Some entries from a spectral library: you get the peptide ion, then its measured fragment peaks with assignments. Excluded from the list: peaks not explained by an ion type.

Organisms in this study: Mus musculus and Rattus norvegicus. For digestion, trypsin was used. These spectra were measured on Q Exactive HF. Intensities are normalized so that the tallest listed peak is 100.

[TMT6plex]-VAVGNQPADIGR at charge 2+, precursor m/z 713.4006
-----
112.09:5.7 immonium R-NH3
143.12:3.0 AV-CO internal
158.09:16.0 y1-NH3
171.11:4.1 AV internal
172.07:3.5 GN internal
175.12:56.4 y1
187.07:4.6 AD internal
215.11:5.2 y2-NH3
230.17:100.0 intact tag
284.12:18.9 PAD internal
301.24:16.5 a1
329.24:33.5 b1
345.22:43.6 y3
372.28:4.7 a2
400.27:28.2 b2
499.34:7.5 b3
556.36:8.5 b4
628.34:7.5 y6
798.46:8.4 b6
927.46:6.9 y9
1026.53:14.8 y10
1081.58:23.3 b9
1097.56:25.6 y11
-----
Assignment confidence: 99%

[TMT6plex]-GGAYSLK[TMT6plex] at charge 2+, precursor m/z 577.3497
-----
136.07:13.4 immonium Y
230.17:100.0 intact tag
316.22:4.5 a2
344.21:19.6 b2
376.27:29.8 y1
387.25:12.0 a3
415.25:13.8 b3
489.36:3.1 y2
568.84:3.0 parent-NH3 2+
569.34:3.9 parent-NH3 2+ 13C
665.34:7.5 b5
739.45:3.6 y4
778.43:3.3 b6
810.49:8.3 y5
-----
Assignment confidence: 85%

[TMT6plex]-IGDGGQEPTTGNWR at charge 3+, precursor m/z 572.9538
-----
158.09:7.7 y1-NH3
159.09:14.4 immonium W
171.11:11.0 PT-CO internal
175.12:14.8 y1
181.10:9.3 PT-H2O internal
186.09:2.7 GQ internal
199.11:3.2 PT internal
230.17:100.0 intact tag
315.26:25.8 a1
343.25:21.7 b1
361.20:3.7 y2
400.27:15.7 b2
416.21:11.2 y7 2+
458.21:2.3 y3-NH3
515.30:48.8 b3
532.26:22.2 y4
601.35:11.3 a5
611.33:7.4 b5-H2O
629.34:31.3 b5
633.31:23.4 y5
729.41:13.7 a6
734.35:29.4 y6
757.40:36.0 b6
813.39:17.6 y7-H2O
831.41:83.0 y7
858.45:10.2 a7
886.44:24.0 b7
960.45:3.5 y8
-----
Assignment confidence: 99%

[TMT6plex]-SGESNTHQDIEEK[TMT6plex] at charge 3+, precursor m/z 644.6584
-----
110.07:100.0 immonium H
230.17:84.6 intact tag
244.09:9.2 QD internal
376.27:34.0 y1
471.73:12.2 b7 2+
503.26:35.7 b3
505.31:11.9 y2
535.75:9.1 b8 2+
593.27:24.9 b9 2+
593.77:28.1 b9 2+ 13C
634.36:25.5 y3
704.34:29.9 b5
747.44:30.2 y4
777.39:11.6 a6
787.37:10.5 b6-H2O
805.38:38.5 b6
862.46:31.2 y5
-----
Assignment confidence: 99%